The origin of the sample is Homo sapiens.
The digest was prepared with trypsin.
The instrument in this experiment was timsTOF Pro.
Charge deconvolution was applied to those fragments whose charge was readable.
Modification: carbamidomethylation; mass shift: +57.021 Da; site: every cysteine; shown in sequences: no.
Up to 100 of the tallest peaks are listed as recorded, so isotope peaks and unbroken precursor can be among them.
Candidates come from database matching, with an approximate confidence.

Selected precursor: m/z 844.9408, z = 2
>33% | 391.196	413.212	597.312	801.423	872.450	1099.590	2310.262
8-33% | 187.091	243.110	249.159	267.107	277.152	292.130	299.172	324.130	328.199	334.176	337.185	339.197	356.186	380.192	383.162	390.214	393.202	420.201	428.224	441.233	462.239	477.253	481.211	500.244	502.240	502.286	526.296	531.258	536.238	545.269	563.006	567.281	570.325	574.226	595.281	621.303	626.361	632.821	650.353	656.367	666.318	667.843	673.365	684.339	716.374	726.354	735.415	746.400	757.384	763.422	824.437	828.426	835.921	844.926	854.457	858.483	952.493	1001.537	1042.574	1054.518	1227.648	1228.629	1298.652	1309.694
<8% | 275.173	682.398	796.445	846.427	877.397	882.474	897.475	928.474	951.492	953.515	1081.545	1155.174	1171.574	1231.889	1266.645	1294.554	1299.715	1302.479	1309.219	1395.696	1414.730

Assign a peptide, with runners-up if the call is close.
YLNAGAGGIAGAFIHEK (99%)

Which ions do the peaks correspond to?
413.212 → y3
526.296 → y4
673.365 → y5
801.423 → y7
872.450 → y8
1042.574 → y10
1099.590 → y11
1227.648 → y13
763.422 → y16(2+)
277.152 → b2
391.196 → b3
462.239 → b4
854.457 → y8-18
428.224 → y8-17(2+)
502.240 → b5-17
1395.696 → b15-18
249.159 → a2
835.921 → p-18(2+)
243.110 → int NAG
267.107 → int HE
299.172 → int LNA
380.192 → int IHE

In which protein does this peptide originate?
Kynureninase (KYNU, Q16719), residues 277 to 293.

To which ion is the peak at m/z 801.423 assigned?
m/z 801.423 is due to y7, that is, the last 7 residues (GAFIHEK), charge 1+.

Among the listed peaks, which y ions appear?
y3, y4, y5, y7, y8, y10, y11, y13 and y16.

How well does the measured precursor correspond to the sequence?
Against the calculated m/z of 844.9414, the error is -0.7 ppm.